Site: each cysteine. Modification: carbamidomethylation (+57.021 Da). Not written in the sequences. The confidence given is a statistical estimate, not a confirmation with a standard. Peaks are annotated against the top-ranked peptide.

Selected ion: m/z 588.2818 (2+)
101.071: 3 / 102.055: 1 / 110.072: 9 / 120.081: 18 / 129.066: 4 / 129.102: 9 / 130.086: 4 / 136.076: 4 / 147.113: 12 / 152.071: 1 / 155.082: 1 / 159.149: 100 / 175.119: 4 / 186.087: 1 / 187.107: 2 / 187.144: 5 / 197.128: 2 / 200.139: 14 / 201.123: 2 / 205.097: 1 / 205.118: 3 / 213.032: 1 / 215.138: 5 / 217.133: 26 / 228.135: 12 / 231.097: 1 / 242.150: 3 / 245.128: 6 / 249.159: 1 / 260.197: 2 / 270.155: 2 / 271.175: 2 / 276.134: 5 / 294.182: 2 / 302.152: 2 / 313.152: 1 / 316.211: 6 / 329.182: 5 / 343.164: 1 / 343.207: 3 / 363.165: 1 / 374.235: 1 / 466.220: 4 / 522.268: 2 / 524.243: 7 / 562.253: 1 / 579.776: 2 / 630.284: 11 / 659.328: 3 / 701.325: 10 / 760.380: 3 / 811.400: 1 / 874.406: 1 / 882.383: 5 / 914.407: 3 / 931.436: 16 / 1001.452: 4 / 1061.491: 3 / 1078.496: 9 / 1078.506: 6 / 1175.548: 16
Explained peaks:
  147.113 y1 +K
  294.182 y2 +F
  522.268 y4 +NN
  659.328 y5 +H
  760.380 y6 +T
  874.406 y7 +N
  931.436 y8 +G
  466.220 y8++
  1078.506 y9 +F
  245.128 b2 +PF
  302.152 b3 +G
  882.383 b8
  129.102 y1-H2O
  130.086 y1-NH3
  914.407 y8-NH3
  1061.491 y9-NH3
  217.133 a2
  579.776 prec-NH3++
  110.072 immonium H
  120.081 immonium F
Ranked matches:
1. PFGNTHNNFK: very strong, 99%
Mods: none
Elemental formula: C53H74N16O15
Error: -2.5 ppm
Backbone bonds with an ion: 8 of 9
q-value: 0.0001
Organism: Danio rerio
Precursor neutral mass: 1174.549 Da

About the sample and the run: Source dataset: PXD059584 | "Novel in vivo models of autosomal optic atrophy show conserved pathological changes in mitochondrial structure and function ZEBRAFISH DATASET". The sample material stems from Danio rerio. The study tests how loss of Opa1, the gene behind autosomal optic atrophy, affects mitochondrial proteins in vivo, using zebrafish opa1 crispant larvae. Heads of opa1 crispant and buffer-injected control larvae at about 123 hours post fertilisation were compared by label-free proteomics. Sample details: material: larval heads. Cleavage enzyme: trypsin. Data were collected on Q Exactive. Fragment peaks have been charge-reduced to 1+ wherever their charge could be determined.